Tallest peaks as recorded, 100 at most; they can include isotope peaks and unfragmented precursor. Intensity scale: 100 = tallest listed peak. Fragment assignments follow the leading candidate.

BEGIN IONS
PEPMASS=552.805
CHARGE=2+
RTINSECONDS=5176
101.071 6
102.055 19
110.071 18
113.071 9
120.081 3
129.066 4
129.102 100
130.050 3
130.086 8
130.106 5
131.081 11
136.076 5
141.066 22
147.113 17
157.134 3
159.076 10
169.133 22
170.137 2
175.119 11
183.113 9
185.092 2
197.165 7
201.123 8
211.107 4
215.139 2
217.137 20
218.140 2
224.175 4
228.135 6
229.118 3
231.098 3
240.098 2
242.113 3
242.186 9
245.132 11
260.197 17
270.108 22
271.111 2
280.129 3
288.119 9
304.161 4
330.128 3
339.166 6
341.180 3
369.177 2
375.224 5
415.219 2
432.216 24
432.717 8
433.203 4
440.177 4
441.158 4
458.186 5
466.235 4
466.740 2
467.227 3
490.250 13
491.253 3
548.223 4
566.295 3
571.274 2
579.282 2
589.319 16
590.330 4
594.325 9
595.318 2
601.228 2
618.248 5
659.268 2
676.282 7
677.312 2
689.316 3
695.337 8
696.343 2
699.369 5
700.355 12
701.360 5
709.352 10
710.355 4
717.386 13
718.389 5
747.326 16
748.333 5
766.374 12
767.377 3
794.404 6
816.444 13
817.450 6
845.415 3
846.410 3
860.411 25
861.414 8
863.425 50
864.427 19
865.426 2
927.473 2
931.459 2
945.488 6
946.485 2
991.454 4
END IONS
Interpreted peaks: 147.113 y1+ +K, 594.325 y5+, 709.352 y6+ +N[+0.9840], 766.374 y7+ +G, 863.425 y8+ +P, 432.216 y8++, 242.186 b2+ +KI, 129.102 y1-H2O+, 130.086 y1-NH3+, 845.415 y8-H2O+, 224.175 b2-H2O+, 695.337 b7-NH3+, 270.108 internal-PGN[+0.9840], 618.248 internal-PGN[+0.9840]SNF, 120.081 F immonium, 130.106 y1-H2O+ isotope, 271.111 internal-PGN[+0.9840] isotope, 432.717 y8++ isotope, 696.343 b7-NH3+ isotope, 710.355 y6+ isotope, 767.377 y7+ isotope, 864.427 y8+ isotope, 865.426 y8+ 2nd isotope
Matches:
  KIPGN[+0.9840]SNFVK 95%
  KIPGNSN[+0.9840]FVK 5%
The site of the modification is ambiguous.
Modifications: deamidation on N5; Monoisotopic mass: 1103.5975 Da; Explained intensity: 39%; Backbone bonds with an ion: 5 of 9; Protein match: Glycerol kinase 2 (GK2, Q14410); Taxon: Homo sapiens; Observed mass: 1103.595 Da

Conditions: The analysed material came from Homo sapiens. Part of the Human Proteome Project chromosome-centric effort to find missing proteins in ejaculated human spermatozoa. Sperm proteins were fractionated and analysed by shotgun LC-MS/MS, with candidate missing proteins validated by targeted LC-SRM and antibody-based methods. Recorded for this sample: material: ejaculated spermatozoa. Cleavage enzyme: trypsin. Fragmentation method: HCD.